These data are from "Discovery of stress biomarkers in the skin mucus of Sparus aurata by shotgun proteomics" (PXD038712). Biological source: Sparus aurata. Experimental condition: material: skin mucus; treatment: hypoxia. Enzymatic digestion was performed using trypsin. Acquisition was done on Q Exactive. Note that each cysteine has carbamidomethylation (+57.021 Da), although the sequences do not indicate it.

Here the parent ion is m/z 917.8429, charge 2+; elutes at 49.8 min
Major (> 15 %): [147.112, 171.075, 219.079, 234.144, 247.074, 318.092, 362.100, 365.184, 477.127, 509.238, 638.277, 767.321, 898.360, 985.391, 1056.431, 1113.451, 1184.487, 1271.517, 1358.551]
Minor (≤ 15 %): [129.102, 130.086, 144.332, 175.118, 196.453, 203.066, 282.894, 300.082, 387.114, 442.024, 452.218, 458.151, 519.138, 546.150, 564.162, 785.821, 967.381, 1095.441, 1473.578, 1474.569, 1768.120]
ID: DMDDSSAGASMEEGSMSK [0.99]
PTMs: none | Chemical formula: C68H111N19O34S3 | Bonds covered: 16 of 17 | From protein: SWI/SNF related, matrix associated, actin dependent regulator of chromatin subfamily c member 2 (smarcc1a, A0A671UVZ3) | Protein's organism: Sparus aurata | Residues the ladder does not order: D1-M2
Ion assignments:
1113.451 y11
219.079 a2
985.391 y9
1184.487 y12
509.238 y5
247.074 b2
1271.517 y13
362.100 b3
234.144 y2
638.277 y6
767.321 y7
1358.551 y14
318.092 internal DDS
898.360 y8
1056.431 y10
477.127 b4
147.112 y1
365.184 y3
129.102 y1-H2O
546.150 b5-H2O
300.082 internal DDS-H2O
203.066 internal DS
564.162 b5
452.218 y4
1095.441 y11-H2O
1474.569 y15 iso1
1473.578 y15
967.381 y9-H2O
130.086 y1-NH3